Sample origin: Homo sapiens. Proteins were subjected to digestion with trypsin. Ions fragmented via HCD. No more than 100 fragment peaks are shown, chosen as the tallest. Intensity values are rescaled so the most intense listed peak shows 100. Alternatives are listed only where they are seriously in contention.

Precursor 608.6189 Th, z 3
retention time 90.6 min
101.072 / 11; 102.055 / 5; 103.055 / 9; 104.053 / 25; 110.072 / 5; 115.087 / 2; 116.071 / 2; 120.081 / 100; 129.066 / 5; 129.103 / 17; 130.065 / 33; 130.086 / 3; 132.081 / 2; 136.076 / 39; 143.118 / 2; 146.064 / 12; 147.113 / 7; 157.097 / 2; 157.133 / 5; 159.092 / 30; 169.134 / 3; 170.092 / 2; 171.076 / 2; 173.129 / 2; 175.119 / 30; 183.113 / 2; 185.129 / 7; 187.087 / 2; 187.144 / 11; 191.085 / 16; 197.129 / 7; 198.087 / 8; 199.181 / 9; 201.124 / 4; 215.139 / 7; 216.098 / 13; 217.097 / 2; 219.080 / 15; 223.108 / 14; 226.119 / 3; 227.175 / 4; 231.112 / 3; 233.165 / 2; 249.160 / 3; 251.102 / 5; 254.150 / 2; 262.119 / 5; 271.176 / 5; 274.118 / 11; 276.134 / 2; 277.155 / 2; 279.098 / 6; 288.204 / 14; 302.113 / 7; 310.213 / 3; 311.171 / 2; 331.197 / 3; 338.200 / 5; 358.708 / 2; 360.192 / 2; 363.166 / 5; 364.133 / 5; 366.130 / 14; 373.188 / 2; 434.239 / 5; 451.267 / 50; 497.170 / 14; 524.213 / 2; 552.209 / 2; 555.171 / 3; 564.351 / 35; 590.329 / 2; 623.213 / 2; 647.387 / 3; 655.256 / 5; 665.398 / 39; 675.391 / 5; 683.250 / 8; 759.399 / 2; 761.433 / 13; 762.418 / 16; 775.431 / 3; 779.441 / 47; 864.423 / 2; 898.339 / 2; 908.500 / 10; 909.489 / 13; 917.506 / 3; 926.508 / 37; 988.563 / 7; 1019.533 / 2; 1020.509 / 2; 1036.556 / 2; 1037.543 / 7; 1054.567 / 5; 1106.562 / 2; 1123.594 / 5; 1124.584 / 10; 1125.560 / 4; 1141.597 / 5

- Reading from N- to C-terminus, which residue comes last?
  Arginine (R).

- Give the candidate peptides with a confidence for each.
  MSYDWSQFNTLYLR
Probability correct: 99%

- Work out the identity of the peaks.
  120.081 [immonium F]; 451.267 [y3+]; 779.441 [y6+]; 136.076 [immonium Y]; 665.398 [y5+]; 926.508 [y7+]; 564.351 [y4+]; 159.092 [immonium W]; 175.119 [y1+]; 104.053 [immonium M]; 191.085 [a2+]; 762.418 [y6-NH3+]; 219.080 [b2+]; 366.130 [int SYD]; 288.204 [y2+]; 223.108 [int SY-CO]; 497.170 [b4+]; 216.098 [int SQ]; 761.433 [y6-H2O+]; 909.489 [y7-NH3+]; 101.072 [immonium Q]; 187.144 [int TL-CO]; 274.118 [int WS]; 1124.584 [y9-NH3+]; 908.500 [y7-H2O+]; 683.250 [b5+]; 198.087 [int SQ-H2O]; 215.139 [int TL]; 302.113 [int DW]; 1037.543 [y8-NH3+]; 197.129 [int TL-H2O]; 279.098 [int YD]; 363.166 [int SQF]; 1123.594 [y9-H2O+]; 1054.567 [y8+]; 655.256 [a5+]; 434.239 [y3-NH3+]; 364.133 [b3-H2O+]; 251.102 [int SY]; 1141.597 [y9+]; 262.119 [int FN]; 271.176 [y2-NH3+]; 647.387 [y5-H2O+]; 249.160 [int LY-CO]; 898.339 [b7+]; 1036.556 [y8-H2O+]; 552.209 [int SYDW]; 276.134 [int QF]; 277.155 [int LY]

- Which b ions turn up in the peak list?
  b2, b4, b5 and b7.

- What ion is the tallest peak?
  The ion immonium F gives the peak at m/z 120.081; it corresponds to the immonium ion of phenylalanine.

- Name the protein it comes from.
  Complex I intermediate-associated protein 30, mitochondrial (NDUFAF1, Q9Y375), residues 198 to 211.